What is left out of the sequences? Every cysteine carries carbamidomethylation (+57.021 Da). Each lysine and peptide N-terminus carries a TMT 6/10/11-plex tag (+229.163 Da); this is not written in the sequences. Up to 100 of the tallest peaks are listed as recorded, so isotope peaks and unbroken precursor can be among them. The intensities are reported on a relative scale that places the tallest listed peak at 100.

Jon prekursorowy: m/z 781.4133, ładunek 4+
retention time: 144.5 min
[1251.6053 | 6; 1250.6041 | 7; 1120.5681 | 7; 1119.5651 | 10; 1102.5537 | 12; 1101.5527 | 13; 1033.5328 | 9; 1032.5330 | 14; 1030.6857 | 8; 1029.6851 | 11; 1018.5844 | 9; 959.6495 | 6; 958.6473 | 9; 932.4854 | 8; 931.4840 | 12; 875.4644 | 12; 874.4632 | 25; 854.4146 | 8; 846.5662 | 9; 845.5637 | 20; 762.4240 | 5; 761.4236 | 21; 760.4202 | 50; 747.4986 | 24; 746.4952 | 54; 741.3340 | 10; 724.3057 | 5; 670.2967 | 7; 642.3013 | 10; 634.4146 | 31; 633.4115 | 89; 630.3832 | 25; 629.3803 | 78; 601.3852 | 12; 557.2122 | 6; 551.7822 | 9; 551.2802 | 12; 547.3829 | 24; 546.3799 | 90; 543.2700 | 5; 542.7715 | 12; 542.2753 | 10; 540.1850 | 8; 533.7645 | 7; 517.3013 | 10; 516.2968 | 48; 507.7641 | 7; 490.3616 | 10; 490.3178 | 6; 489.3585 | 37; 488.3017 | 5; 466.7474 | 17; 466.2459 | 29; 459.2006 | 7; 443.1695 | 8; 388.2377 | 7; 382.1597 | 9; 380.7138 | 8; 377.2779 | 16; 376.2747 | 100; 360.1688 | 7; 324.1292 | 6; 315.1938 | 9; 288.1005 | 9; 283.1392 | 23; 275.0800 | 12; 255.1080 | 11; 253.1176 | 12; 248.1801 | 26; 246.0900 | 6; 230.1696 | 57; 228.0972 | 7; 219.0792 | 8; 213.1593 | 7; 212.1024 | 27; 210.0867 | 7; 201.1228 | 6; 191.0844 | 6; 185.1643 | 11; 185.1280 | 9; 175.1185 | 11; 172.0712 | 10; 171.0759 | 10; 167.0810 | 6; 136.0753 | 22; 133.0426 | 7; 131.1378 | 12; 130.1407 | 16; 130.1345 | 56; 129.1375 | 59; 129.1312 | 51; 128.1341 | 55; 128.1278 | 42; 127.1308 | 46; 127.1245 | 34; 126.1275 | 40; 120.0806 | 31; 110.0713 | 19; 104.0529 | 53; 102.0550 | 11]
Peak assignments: imm M = 104.0529 | reporter ion = 126.1275 | reporter ion = 127.1245 | reporter ion = 127.1308 | reporter ion = 128.1278 | reporter ion = 128.1341 | reporter ion = 129.1312 | reporter ion = 129.1375 | reporter ion = 130.1345 | reporter ion = 130.1407 | reporter ion = 131.1378 | imm C(cam) = 133.0426 | internal-NG = 172.0712 | internal-IA = 185.1280 | internal-LV-CO = 185.1643 | internal-SM-CO = 191.0844 | internal-LS = 201.1228 | internal-PN = 212.1024 | internal-LV = 213.1593 | internal-SM = 219.0792 | cleaved tag = 230.1696 | internal-MN = 246.0900 | internal-CGG = 275.0800 | internal-PNA = 283.1392 | y1 = 376.2747 | y1 isotope = 377.2779 | b2 = 388.2377 | internal-PNAC = 443.1695 | a3 = 488.3017 | y2 = 489.3585 | y2 isotope = 490.3616 | b3 = 516.2968 | b3 isotope = 517.3013 | y3 = 546.3799 | y3 isotope = 547.3829 | internal-PNACGG = 557.2122 | a4 = 601.3852 | b4 = 629.3803 | b4 isotope = 630.3832 | y4 = 633.4115 | y4 isotope = 634.4146 | y5 = 746.4952 | y5 isotope = 747.4986 | b5 = 760.4202 | b5 isotope = 761.4236 | b5 2nd isotope = 762.4240 | y6 = 845.5637 | y6 isotope = 846.5662 | b6 = 874.4632 | b6 isotope = 875.4644 | b7 = 931.4840 | b7 isotope = 932.4854 | y7 = 958.6473 | y7 isotope = 959.6495 | y8 = 1029.6851 | y8 isotope = 1030.6857 | b8 = 1032.5330 | b8 isotope = 1033.5328 | b9-H2O = 1101.5527 | b9-H2O isotope = 1102.5537 | b9 = 1119.5651 | b9 isotope = 1120.5681 | b10 = 1250.6041 | b10 isotope = 1251.6053
First choice: GTQLMNGTSMSSPNACGGIALVLSGLK 99%
Mods: only the fixed ones
Molecular formula: C126[13C]8H230N34[15N]2O42S3
Monoisotopic mass: 3121.6340 Da
Explained intensity: 80%
Bonds covered: 17 of 26
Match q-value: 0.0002
Protein's organism: Mus musculus
Observed mass: 3121.624 Da

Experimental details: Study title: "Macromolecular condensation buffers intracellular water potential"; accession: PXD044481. The sample material stems from Mus musculus. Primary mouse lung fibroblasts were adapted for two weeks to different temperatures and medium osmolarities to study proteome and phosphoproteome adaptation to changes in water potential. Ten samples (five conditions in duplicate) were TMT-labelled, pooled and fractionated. Experimental condition: material: primary lung fibroblasts; tmt channels: control, hypoosmotic, hyperosmotic, low temperature, high temperature (duplicates) mixed in one run. Enzymatic digestion was performed using trypsin. Mass spectrometer: Q Exactive. Fragmentation method: HCD.